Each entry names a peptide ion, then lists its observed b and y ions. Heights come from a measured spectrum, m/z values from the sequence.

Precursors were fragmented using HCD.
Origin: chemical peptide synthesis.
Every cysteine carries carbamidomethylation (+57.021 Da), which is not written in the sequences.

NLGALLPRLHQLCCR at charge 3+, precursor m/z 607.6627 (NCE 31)
175.119 20 y1
228.134 130 b2
285.156 50 b3
356.193 30 b4
607.362 50 b11 2+
620.314 170 y9 2+
676.856 130 y10 2+
733.398 210 y11 2+
768.916 140 y12 2+
797.427 999 y13 2+
853.969 20 y14 2+

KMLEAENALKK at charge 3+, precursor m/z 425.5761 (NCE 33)
147.113 999 y1
260.143 125 b2
275.208 812 y2
373.227 375 b3
388.292 749 y3
459.329 812 y4
502.269 562 b4
508.293 125 y9 2+
573.372 687 y5
702.349 187 b6
773.452 437 y7
902.494 562 y8
1015.578 125 y9

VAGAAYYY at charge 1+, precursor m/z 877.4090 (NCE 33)
171.113 310 b2
182.081 70 y1
228.134 859 b3
299.171 929 b4
345.145 999 y2
370.208 999 b5
508.208 80 y3
533.272 509 b6
579.245 70 y4
696.335 50 b7

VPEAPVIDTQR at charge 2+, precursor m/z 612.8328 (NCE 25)
175.119 10 y1
197.128 120 b2
326.171 100 b3
397.208 250 b4
404.225 60 y3
414.732 110 y7 2+
450.251 60 y8 2+
494.261 10 b5
519.252 40 y4
563.299 999 y10 2+
593.329 20 b6
632.336 50 y5
731.405 30 y6
821.440 20 b8
828.457 539 y7
899.495 130 y8
1028.537 120 y9
1125.590 20 y10

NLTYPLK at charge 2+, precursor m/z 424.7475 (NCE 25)
147.113 140 y1
228.134 210 b2
260.197 50 y2
329.182 30 b3
357.250 759 y3
367.726 30 y6 2+
520.313 300 y4
621.361 999 y5
734.445 100 y6

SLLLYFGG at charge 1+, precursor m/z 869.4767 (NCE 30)
201.123 350 b2
280.129 140 y3
314.207 999 b3
427.292 290 b4
443.193 40 y4
556.277 10 y5
590.355 60 b5

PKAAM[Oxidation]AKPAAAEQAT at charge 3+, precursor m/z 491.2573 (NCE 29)
120.066 899 y1
191.103 360 y2
226.155 280 b2
258.136 20 b5 2+
297.192 90 b3
319.161 30 y3
357.702 170 b7 2+
368.229 70 b4
406.228 20 b8 2+
441.747 60 b9 2+
477.266 290 b10 2+
479.254 20 y10 2+
512.784 859 b11 2+
515.265 80 b5
577.305 999 b12 2+
586.302 360 b6
588.290 30 y12 2+
623.808 40 y13 2+
641.335 979 b13 2+
676.853 330 b14 2+
714.397 140 b7
882.487 30 b9
953.524 40 b10
1024.561 20 b11
1153.603 40 b12

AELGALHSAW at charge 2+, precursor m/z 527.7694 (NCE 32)
201.087 999 b2
205.097 240 y1
276.134 20 y2
314.171 60 b3
371.193 40 b4
427.730 80 y8 2+
442.230 20 b5
500.225 330 y4
613.309 120 y5
684.346 100 y6
692.373 30 b7
741.368 649 y7
779.405 50 b8
850.442 60 b9
854.452 460 y8
983.495 20 y9

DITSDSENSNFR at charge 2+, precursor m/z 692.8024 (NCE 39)
175.119 509 y1
229.118 819 b2
322.187 270 y2
330.166 160 b3
436.230 170 y3
523.262 370 y4
637.305 639 y5
766.348 270 y6
853.380 999 y7
968.407 509 y8
1055.439 589 y9
1156.487 500 y10

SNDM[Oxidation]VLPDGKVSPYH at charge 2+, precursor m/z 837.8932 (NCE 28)
156.077 240 y1
202.082 20 b2
317.109 120 b3
319.140 40 y2
416.193 190 y3
464.145 220 b4
500.248 30 y9 2+
503.225 140 y4
556.790 30 y10 2+
563.213 260 b5
602.293 50 y5
676.297 120 b6
679.842 40 y12 2+
730.388 10 y6
737.356 40 y13 2+
787.410 120 y7
902.437 50 y8
999.489 999 y9
1112.573 260 y10
1172.562 30 b11
1211.642 60 y11
1259.594 40 b12
1519.710 30 b14

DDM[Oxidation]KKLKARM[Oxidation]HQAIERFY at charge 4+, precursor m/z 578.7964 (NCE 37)
182.081 360 y1
231.061 220 b2
243.129 50 y3 2+
329.150 80 y2
364.192 20 y5 2+
378.097 70 b3
438.236 30 b7 2+
485.251 320 y3
505.590 70 b12 3+
529.269 80 b13 3+
532.270 50 y8 2+
560.300 70 y13 3+
602.998 120 y14 3+
614.293 859 y4
645.696 80 y15 3+
693.853 80 b11 2+
694.708 70 y16 3+
719.356 100 y11 2+
727.377 999 y5
783.404 100 y12 2+
798.414 859 y6
839.946 60 y13 2+
926.473 110 y7

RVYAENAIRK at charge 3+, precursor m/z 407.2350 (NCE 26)
147.113 60 y1
244.171 130 y4 2+
256.177 130 b2
301.193 260 y5 2+
303.214 80 y2
310.164 40 b5 2+
365.714 70 y6 2+
401.233 190 y7 2+
416.298 450 y3
419.240 509 b3
487.335 500 y4
490.277 999 b4
537.296 90 b9 2+
601.378 490 y5
619.320 689 b5
730.421 100 y6
733.363 300 b6
804.400 40 b7

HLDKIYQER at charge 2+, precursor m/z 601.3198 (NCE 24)
175.119 110 y1
251.150 669 b2
366.177 160 b3
432.220 30 y3
494.272 100 b4
532.790 200 y8 2+
595.283 210 y4
607.356 40 b5
708.367 150 y5
836.462 270 y6
951.489 999 y7
1027.521 80 b8
1064.573 210 y8

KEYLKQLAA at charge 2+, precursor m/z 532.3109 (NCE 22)
161.092 150 y2
258.145 90 b2
274.176 60 y3
395.727 20 b6 2+
402.235 60 y4
421.208 80 b3
452.269 370 b7 2+
487.787 999 b8 2+
530.330 90 y5
534.292 230 b4
643.414 50 y6
662.387 80 b5
790.446 50 b6
806.477 180 y7
903.530 70 b7
935.520 240 y8